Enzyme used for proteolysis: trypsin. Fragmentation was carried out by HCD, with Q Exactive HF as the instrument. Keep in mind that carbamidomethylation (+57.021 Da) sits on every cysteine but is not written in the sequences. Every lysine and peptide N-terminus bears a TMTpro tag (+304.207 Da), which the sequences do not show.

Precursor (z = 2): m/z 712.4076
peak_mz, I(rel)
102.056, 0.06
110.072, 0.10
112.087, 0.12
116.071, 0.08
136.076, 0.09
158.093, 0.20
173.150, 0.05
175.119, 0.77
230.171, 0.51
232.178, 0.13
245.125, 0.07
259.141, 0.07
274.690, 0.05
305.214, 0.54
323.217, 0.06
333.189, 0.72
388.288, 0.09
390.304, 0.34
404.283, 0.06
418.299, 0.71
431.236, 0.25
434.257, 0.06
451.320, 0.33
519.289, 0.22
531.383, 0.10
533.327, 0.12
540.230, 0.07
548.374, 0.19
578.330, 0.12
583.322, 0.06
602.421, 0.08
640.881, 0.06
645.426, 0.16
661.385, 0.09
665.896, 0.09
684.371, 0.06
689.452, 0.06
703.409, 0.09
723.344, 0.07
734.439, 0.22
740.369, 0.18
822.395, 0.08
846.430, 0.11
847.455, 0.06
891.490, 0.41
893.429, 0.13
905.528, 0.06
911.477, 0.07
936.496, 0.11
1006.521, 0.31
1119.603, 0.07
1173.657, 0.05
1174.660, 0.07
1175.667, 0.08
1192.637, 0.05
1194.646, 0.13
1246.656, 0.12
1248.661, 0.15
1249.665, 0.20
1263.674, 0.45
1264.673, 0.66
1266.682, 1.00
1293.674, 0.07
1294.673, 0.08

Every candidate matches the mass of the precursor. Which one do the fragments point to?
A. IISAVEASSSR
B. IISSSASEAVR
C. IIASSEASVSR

C, i.e. IIASSEASVSR. Matched b and y ions per candidate: 6 for A, 5 for B and 10 for C.

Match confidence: 0.99
Matched peaks: 175.119 (y1), 418.299 (b1), 305.214 (whole tag), 390.304 (a1), 1006.521 (y10), 519.289 (y5), 158.093 (y1-NH3), 893.429 (y9), 112.087 (imm(R-NH3)), 531.383 (b2), 703.409 (precursor-H2O²⁺), 602.421 (b3), 822.395 (y8), 245.125 (y2-NH3), 689.452 (b4), 102.056 (imm(E)), 905.528 (b6)